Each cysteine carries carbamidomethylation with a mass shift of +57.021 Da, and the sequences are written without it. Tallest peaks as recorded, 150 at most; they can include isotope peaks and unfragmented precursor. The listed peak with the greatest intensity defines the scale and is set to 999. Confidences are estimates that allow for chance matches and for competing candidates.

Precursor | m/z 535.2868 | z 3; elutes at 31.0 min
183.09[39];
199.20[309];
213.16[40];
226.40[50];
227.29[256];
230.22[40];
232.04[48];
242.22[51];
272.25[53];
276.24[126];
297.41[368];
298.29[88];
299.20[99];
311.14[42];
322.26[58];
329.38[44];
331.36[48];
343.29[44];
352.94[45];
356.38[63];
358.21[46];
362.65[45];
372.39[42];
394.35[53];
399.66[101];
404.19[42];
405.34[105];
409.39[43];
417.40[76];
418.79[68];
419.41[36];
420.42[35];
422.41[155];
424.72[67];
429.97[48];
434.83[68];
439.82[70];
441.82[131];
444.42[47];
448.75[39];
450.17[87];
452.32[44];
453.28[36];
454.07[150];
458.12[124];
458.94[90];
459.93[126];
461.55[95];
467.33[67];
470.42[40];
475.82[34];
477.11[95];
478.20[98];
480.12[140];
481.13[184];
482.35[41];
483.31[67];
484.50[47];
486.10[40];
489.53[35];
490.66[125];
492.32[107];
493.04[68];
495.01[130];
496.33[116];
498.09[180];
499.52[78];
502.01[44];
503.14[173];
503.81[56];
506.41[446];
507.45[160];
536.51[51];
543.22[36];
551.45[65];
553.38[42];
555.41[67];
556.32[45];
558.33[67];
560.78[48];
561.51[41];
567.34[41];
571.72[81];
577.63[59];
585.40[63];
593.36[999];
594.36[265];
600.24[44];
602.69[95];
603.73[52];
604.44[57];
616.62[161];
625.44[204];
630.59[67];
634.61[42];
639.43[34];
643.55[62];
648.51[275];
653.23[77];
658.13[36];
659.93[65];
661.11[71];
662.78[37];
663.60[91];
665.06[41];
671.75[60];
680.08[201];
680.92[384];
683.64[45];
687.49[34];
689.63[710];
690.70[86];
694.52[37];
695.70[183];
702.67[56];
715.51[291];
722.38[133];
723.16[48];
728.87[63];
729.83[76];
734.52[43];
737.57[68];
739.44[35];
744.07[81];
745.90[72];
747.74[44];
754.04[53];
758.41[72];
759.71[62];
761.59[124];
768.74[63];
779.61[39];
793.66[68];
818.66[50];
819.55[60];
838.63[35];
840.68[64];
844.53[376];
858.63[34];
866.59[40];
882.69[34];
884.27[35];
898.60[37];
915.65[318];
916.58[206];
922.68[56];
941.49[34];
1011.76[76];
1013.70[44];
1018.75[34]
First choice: LIQEAQKAEPSSFR [0.99]
Modifications: none | Formula: C70H114N20O23 | Calculated monoisotopic mass: 1602.8366 Da | Precursor mass error: +1.2 ppm | Backbone bonds with an ion: 8 of 13 | Stretches of unproven order: E4-Q6, K7-A8
Ions assigned: 593.36 -> y5 | 689.63 -> y12 2+ | 506.41 -> b9 2+ | 297.41 -> y5 2+ | 199.20 -> a2 | 715.51 -> b13 2+ | 594.36 -> y5 iso1 | 227.29 -> b2 | 625.44 -> y11 2+ | 722.38 -> y6 | 441.82 -> b8 2+ | 496.33 -> y4 | 478.20 -> y4-H2O | 461.55 -> y8 2+ | 322.26 -> y2

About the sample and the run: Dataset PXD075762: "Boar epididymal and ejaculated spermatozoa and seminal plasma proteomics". In terms of species, the sample is from Sus scrofa domesticus. SDS protein extraction, SDS-PAGE (4-20%) cut into 20 bands, in-gel digestion, C18 zip-tip cleanup; nanoLC (PepMap C18 50 cm, 90 min gradient) on LTQ Orbitrap Velos, positive DDA top-20 CID. Conditions of this sample: strain: Pietrain; material: epididymal spermatozoa; health: mature fertile; fraction: gel band 19; extract: SDS extraction, SDS-PAGE in-gel tryptic digest. The protease here was trypsin. Mass spectrometer LTQ Orbitrap Velos, fragmentation CID. Low-resolution MS/MS; allow 0.5 m/z on fragment masses.